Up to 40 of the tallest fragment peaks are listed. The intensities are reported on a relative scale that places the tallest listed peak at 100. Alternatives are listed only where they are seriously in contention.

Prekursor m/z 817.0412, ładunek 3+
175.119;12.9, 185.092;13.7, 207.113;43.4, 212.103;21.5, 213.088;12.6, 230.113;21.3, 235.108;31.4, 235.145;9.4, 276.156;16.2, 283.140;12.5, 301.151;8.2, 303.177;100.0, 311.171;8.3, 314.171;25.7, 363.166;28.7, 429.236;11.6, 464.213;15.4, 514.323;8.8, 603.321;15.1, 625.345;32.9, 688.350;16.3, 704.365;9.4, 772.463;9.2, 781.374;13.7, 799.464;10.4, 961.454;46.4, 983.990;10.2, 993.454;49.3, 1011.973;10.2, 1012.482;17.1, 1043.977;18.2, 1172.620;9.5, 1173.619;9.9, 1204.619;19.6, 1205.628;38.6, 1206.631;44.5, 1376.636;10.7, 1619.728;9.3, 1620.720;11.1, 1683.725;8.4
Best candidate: YAQTPANM(ox)FYIVAC(cam)DNRDQR, probability 90%
Formula: C104H157N31O34S2 | Theoretical neutral mass: 2448.0951 Da | Mass error: +2.7 ppm | Bond coverage: 6 of 19 | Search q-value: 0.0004 | Stretches of unproven order: Y1-A2, P5-D15, N16-D18
Peaks accounted for: 303.177 y2, 993.454 y16 2+, 961.454 y16-CH4SO 2+, 207.113 a2, 235.108 b2, 363.166 b3, 1043.977 y17 2+, 1012.482 y17-CH4SO 2+ 13C, 688.350 y5, 464.213 b4, 175.119 y1, 283.140 int(PAN), 1011.973 y17-CH4SO 2+, 301.151 int(AQT)

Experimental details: The material is from Homo sapiens. The sample: material: wound fluid; clinical group: fingertip amputation wound; treatment: silicone finger cap. Digested with trypsin. Acquisition was done on Q Exactive HF.